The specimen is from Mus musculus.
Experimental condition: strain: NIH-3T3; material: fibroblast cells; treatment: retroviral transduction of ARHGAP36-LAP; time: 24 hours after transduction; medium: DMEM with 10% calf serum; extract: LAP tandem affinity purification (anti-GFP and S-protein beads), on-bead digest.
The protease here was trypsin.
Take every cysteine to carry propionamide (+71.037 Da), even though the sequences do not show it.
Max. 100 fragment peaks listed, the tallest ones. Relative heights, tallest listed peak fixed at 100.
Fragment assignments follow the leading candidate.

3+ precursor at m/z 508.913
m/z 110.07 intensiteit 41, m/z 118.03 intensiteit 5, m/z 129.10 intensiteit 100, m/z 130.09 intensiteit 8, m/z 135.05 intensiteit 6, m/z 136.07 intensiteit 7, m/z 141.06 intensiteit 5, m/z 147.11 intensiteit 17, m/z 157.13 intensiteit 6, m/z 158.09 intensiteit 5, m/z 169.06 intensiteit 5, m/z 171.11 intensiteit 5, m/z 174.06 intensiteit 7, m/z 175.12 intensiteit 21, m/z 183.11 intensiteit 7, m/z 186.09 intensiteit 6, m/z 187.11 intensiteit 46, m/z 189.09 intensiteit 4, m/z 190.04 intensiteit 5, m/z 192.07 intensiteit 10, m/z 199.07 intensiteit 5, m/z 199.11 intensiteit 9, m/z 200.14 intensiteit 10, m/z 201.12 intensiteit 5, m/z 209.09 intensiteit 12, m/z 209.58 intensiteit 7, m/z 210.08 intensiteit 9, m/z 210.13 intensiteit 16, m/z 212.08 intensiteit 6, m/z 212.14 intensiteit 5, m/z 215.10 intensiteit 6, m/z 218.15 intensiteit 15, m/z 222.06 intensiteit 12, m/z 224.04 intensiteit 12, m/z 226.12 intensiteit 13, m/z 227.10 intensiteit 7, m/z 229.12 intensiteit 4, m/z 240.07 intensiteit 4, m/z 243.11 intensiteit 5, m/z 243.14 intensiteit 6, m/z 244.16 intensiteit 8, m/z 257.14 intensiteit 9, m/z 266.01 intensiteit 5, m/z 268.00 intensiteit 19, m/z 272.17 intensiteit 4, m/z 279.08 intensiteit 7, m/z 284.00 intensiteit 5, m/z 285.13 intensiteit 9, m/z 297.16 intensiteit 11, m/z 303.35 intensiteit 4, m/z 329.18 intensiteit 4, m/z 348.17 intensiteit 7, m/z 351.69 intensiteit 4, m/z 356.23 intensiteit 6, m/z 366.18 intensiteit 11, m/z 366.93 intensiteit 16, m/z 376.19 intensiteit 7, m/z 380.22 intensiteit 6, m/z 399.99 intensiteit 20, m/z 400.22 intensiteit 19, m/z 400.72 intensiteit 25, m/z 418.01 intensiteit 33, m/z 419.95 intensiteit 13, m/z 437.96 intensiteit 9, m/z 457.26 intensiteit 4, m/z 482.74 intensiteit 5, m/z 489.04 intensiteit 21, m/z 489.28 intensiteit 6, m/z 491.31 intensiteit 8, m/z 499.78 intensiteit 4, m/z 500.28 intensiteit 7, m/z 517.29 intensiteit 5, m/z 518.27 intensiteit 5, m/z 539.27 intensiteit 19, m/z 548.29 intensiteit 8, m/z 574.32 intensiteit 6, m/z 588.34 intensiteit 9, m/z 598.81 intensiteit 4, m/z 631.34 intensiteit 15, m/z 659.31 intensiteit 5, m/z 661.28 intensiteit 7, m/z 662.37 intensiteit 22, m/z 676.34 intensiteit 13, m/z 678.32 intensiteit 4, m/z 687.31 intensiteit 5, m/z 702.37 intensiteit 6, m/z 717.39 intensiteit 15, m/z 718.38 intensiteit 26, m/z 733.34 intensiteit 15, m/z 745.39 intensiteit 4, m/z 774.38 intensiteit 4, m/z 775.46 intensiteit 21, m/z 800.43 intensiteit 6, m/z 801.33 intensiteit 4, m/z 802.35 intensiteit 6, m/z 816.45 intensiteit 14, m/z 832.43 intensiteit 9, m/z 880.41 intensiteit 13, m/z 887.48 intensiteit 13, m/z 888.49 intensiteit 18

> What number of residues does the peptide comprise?
Length: 15 residues.

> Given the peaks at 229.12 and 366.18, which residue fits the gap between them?
A gap of 137.06 fits histidine (H), residue mass 137.06.

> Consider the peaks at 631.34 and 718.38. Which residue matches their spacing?
The match is serine (S): gap 87.04, residue mass 87.03.

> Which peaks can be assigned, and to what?
147.11 -> y1 +K; 218.15 -> y2 +A; 517.29 -> y5 +GLE; 574.32 -> y6 +G; 631.34 -> y7 +G; 718.38 -> y8 +S; 229.12 -> b2 +EV; 366.18 -> b3 +H; 129.10 -> y1-H2O; 130.09 -> y1-NH3; 329.18 -> y3-H2O; 348.17 -> b3-H2O; 661.28 -> b6-H2O; 201.12 -> a2; 110.07 -> immonium H

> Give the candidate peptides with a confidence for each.
EVHPESQSGGGLEAK (confidence 99%)
Looks chimeric with: KAVEVISNR (2+, m/z 508.30): 175.12 -> y1; 200.14 -> b2; 376.19 -> y3; 489.28 -> y4; 588.34 -> y5; 717.39 -> y6; 816.45 -> y7